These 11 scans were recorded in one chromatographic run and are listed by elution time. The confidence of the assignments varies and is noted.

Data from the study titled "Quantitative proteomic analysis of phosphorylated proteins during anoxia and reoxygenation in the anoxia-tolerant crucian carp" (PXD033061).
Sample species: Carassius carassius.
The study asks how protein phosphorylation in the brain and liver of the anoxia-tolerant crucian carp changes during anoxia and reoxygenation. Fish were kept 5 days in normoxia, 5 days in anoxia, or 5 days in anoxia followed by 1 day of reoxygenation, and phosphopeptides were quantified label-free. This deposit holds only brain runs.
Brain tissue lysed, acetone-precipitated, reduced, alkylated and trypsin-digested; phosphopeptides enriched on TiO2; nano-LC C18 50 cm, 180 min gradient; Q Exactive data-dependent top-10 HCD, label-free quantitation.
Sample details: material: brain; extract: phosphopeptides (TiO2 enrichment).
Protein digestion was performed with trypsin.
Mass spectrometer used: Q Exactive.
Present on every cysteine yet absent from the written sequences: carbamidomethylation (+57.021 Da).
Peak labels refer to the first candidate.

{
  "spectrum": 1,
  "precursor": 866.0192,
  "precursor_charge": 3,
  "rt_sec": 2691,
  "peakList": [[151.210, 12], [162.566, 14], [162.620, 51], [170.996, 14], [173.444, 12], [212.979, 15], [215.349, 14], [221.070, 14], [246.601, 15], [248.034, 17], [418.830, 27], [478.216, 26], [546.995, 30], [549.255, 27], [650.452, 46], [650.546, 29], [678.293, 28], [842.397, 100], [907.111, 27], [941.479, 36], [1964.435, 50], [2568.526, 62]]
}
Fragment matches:
* 842.40 = b_7
* 941.48 = b_8
* 678.29 = y_6
* 549.26 = y_5
* 478.22 = y_4
ID: LERENAEVDGDDDAEEMEAKTDD - 0.60; or another sequence or form - 0.40

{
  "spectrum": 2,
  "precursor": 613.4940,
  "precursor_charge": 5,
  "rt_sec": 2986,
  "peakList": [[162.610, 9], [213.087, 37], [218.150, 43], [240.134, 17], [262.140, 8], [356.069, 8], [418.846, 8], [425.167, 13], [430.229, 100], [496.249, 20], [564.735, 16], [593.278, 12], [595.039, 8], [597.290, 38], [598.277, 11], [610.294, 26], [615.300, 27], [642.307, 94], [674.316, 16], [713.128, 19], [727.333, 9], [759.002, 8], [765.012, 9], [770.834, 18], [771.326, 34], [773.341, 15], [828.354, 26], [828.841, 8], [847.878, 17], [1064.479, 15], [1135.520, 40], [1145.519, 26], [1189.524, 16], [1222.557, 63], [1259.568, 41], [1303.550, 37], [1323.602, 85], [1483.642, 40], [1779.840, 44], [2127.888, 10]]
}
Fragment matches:
* 430.23 = y_4
* 642.31 = y_6
* 218.15 = y_2
* 597.29 = b_5-H2O
* 771.33 = int. PEDWDK
* 615.30 = b_5
* 240.13 = b_2-H2O
* 425.17 = int. PDPD
* 598.28 = b_5-NH3
ID: EKIEDPDDKKPEDWDKPENIPDPDAK - 0.60; or another sequence or form - 0.40

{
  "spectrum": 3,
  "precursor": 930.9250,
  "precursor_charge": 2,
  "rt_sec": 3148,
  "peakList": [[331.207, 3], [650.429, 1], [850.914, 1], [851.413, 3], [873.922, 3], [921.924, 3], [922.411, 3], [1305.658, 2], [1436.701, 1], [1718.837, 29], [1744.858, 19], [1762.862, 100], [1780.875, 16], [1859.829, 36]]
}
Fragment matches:
* 922.41 = precursor-NH3²⁺
* 921.92 = precursor-H2O²⁺
* 331.21 = y_3
* 1305.66 = y_12
* 1436.70 = y_13
ID: RTS(ph)MGGTQQQFVEGVR - 0.40; or RT(ph)SMGGTQQQFVEGVR - 0.20; or another sequence or form - 0.40

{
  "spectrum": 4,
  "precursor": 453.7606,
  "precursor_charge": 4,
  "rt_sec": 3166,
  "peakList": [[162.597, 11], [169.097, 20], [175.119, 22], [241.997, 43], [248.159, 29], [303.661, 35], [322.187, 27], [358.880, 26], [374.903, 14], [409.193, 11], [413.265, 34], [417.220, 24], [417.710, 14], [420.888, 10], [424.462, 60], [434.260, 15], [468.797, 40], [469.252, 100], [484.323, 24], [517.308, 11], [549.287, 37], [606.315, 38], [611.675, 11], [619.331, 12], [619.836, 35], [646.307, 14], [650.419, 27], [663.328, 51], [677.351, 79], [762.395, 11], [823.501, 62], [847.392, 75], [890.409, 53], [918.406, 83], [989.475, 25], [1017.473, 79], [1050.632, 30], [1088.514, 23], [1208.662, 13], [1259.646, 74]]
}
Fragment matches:
* 823.50 = b_8
* 663.33 = y_6
* 468.80 = b_9²⁺
* 549.29 = y_5
* 619.84 = y_12-H2O²⁺
* 1050.63 = b_10
* 248.16 = y_2
* 169.10 = b_2-NH3
* 434.26 = y_4
* 646.31 = y_6-NH3
* 517.31 = b_10-NH3²⁺
* 762.40 = y_7
ID: KGELKVPAINVNDSVTK - 0.90

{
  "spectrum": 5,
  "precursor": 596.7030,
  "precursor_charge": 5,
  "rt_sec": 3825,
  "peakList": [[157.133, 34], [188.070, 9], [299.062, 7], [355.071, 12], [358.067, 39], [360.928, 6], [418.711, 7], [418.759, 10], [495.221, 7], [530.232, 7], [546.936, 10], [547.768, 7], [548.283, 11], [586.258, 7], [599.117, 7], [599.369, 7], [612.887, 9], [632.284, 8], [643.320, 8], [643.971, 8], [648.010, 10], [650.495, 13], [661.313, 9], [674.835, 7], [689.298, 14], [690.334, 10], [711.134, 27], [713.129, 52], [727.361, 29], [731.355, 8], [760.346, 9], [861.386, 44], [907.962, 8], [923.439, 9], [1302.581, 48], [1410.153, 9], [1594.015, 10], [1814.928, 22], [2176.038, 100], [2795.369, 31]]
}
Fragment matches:
* 1302.58 = y_12
* 861.39 = y_8
* 157.13 = a_2
* 2795.37 = y_25
* 1814.93 = y_17
* 689.30 = y_6
* 760.35 = y_7
* 661.31 = b_6
* 923.44 = b_8
* 907.96 = y_17²⁺
* 632.28 = y_5
* 495.22 = y_4
ID: ALSDHHVYLEGTLLKPNMVTAGHSCTK - 0.90

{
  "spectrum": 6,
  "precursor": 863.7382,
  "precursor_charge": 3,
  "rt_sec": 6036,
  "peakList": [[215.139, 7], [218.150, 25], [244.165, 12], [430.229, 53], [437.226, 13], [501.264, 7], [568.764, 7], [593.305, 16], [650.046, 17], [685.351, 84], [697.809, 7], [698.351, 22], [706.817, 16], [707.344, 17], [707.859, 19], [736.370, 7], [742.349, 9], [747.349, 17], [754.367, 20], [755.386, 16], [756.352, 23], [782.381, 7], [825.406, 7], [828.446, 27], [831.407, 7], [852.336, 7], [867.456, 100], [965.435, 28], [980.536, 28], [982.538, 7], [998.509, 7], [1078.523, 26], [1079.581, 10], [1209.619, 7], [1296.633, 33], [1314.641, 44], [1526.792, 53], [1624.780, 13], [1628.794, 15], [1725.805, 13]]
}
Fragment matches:
* 867.46 = y_9-H3PO4
* 685.35 = y_7
* 1526.79 = b_14-H3PO4
* 430.23 = y_4
* 1314.64 = b_12-H3PO4
* 980.54 = y_10-H3PO4
* 965.44 = y_9
* 1078.52 = y_10
* 218.15 = y_2
* 756.35 = b_13²⁺
* 754.37 = y_8-H3PO4
* 747.35 = b_13-H2O²⁺
* 706.82 = b_12²⁺
* 593.31 = b_11-H3PO4²⁺
* 1624.78 = b_14
* 215.14 = a_2
* 568.76 = b_10²⁺
* 501.26 = y_5
* 697.81 = b_12-H2O²⁺
* 852.34 = y_8
ID: ELDKRAS(ph)GQAFEVILS(ph)PSAPDAK - 0.90

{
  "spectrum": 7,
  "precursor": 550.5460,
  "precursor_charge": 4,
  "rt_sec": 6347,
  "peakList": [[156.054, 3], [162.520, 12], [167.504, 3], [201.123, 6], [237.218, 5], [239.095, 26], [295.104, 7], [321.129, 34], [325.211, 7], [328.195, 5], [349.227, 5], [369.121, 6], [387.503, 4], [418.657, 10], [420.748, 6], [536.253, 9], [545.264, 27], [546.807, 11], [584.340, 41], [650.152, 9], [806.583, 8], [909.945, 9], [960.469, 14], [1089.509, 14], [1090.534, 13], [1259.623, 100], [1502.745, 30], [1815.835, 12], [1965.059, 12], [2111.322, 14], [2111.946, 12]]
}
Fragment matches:
* 1259.62 = y_11
* 584.34 = b_5
* 1502.75 = y_14
* 545.26 = y_9²⁺
* 960.47 = y_8
* 1089.51 = y_9
* 536.25 = y_9-H2O²⁺
* 201.12 = a_2
ID: DIKNILGSVGIEADDERLNK - 0.90

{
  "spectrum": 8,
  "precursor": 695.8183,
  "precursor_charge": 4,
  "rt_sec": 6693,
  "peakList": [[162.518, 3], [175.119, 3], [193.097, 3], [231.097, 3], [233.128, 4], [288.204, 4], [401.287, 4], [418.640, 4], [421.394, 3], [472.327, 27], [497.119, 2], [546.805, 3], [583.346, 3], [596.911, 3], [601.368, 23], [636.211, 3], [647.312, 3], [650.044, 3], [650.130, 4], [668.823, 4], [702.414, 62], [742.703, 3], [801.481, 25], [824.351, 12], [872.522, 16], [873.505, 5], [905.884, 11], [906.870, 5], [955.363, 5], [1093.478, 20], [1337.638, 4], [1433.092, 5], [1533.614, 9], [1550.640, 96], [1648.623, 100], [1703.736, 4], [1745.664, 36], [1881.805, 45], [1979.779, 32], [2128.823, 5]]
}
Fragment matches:
* 1648.62 = b_13
* 1550.64 = b_13-H3PO4
* 702.41 = y_6
* 1881.81 = b_16-H3PO4
* 1745.66 = b_14
* 1979.78 = b_16
* 472.33 = y_4
* 801.48 = y_7
* 601.37 = y_5
* 872.52 = y_8
* 824.35 = b_14-H3PO4²⁺
* 905.88 = b_15-H3PO4²⁺
* 1533.61 = b_12
* 401.29 = y_3
* 288.20 = y_2
* 175.12 = y_1
* 231.10 = int. TE
* 193.10 = a_2
ID: GYFEDRRPS(ph)ANCDPYAVTEALIR - 0.98

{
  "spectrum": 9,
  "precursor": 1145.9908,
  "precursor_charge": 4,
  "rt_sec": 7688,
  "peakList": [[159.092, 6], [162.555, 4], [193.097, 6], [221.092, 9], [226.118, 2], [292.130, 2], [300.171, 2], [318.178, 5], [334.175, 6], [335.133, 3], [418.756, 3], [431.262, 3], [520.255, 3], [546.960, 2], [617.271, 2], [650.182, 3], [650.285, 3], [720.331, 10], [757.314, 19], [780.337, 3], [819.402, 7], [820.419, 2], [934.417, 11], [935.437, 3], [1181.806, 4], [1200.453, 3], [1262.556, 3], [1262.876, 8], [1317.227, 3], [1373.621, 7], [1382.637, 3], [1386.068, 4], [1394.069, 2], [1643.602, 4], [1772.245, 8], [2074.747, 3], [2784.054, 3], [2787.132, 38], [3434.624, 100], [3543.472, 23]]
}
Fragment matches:
* 2787.13 = y_25
* 3543.47 = y_31
* 757.31 = int. PQTWED
* 934.42 = y_8
* 720.33 = y_6
* 221.09 = b_2
* 1772.25 = y_31²⁺
* 819.40 = y_7
* 1373.62 = y_12
* 334.18 = b_3
* 159.09 = imm. W
* 193.10 = a_2
* 318.18 = y_3
* 1181.81 = y_31³⁺
* 520.26 = b_4
* 780.34 = b_6-NH3
* 335.13 = int. NYG
* 431.26 = y_4
* 617.27 = b_5-NH3
* 292.13 = int. YGA
* 300.17 = int. IW
* 226.12 = int. PQ
* 1394.07 = y_25²⁺
ID: GYIWNYGAIPQTWEDPGHKDNDTGCCGDNDPIDVCEIGNK - 0.90

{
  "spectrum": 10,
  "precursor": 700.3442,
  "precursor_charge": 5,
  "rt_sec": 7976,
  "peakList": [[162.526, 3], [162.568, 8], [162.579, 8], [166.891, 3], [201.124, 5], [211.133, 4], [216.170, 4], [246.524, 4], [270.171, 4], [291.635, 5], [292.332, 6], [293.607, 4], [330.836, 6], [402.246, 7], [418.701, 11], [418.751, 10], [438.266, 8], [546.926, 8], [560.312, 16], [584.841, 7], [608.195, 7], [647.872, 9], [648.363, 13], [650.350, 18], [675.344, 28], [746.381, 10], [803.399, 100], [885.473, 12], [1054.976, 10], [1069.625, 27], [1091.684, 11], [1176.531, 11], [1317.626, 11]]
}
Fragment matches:
* 803.40 = y_8
* 675.34 = y_6
* 1069.63 = b_10
* 560.31 = y_5
* 648.36 = b_13-NH3²⁺
* 885.47 = b_17²⁺
* 746.38 = y_7
* 647.87 = b_13-H2O²⁺
* 584.84 = b_11²⁺
* 402.25 = y_3
* 201.12 = int. SI
ID: KHGHLNIVGLVGSIDNDFCGTDMTIGADSALNR - 0.90

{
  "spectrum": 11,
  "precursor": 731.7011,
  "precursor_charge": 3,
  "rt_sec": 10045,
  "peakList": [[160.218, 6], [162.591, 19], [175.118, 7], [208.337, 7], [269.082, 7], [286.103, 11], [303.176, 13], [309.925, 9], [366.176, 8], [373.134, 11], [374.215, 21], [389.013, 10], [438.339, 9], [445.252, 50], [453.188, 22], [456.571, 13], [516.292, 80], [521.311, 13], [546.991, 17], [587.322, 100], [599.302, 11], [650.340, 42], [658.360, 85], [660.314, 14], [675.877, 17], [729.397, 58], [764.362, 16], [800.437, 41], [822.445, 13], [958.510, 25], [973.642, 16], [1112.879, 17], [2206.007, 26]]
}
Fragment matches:
* 587.32 = y_7
* 658.36 = y_8
* 516.29 = y_6
* 729.40 = y_9
* 445.25 = y_5
* 800.44 = y_10
* 958.51 = y_12
* 374.22 = y_4
* 675.88 = y_16-H3PO4²⁺
* 303.18 = y_3
* 599.30 = b_6-H2O
* 373.13 = b_4-H2O
* 286.10 = b_3-H2O
* 175.12 = y_1
ID: DSTSLLGAIS(ph)PLSAAAAAAAAAGR - 0.80; or another sequence or form - 0.20